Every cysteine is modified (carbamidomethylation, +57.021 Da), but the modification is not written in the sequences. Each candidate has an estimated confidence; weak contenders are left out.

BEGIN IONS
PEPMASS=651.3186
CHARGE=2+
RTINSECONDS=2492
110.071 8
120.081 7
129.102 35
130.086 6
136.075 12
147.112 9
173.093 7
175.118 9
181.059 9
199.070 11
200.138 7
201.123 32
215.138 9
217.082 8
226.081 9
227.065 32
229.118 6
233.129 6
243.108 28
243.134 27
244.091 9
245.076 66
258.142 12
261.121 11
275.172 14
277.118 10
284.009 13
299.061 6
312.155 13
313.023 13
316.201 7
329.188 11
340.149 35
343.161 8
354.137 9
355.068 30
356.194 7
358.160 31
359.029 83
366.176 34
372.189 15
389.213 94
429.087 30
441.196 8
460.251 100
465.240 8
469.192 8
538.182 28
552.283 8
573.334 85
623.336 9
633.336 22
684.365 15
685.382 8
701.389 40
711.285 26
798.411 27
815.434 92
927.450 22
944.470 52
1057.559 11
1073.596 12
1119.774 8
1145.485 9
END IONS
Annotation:
- y1, 147.112
- y2, 275.172
- y3, 389.213
- y4, 460.251
- y5, 573.334
- y6, 701.389
- y7, 815.434
- y8, 944.470
- y9, 1057.559
- b2, 245.076
- b3, 358.160
- y1-H2O, 129.102
- y1-NH3, 130.086
- y2-NH3, 258.142
- y3-NH3, 372.189
- y6-NH3, 684.365
- y7-NH3, 798.411
- y8-NH3, 927.450
- b2-H2O, 227.065
- b3-H2O, 340.149
- b4-H2O, 469.192
- b6-H2O, 711.285
- a2, 217.082
- int DL-CO, 201.123
- int LE-CO, 215.138
- int EN-H2O, 226.081
- int DL, 229.118
- int NQ, 243.108
- int LE, 243.134
- int EN, 244.091
- int NQL, 356.194
Peptide call: EDLENQLANQK
Conf.: firm
Modified residues: none
Elemental formula: C53H88N16O22
Error: -2.5 ppm
Share of listed intensity explained: 67%
Bonds covered: 9 of 10
From protein: Matrilin-4 (MATN4, O95460)
Residues: 612-622
Taxon: Homo sapiens
Neutral mass: 1300.623 Da
Order not fixed by the main ion series: E1-D2

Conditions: Material from Homo sapiens was analysed. Fragmentation method: HCD.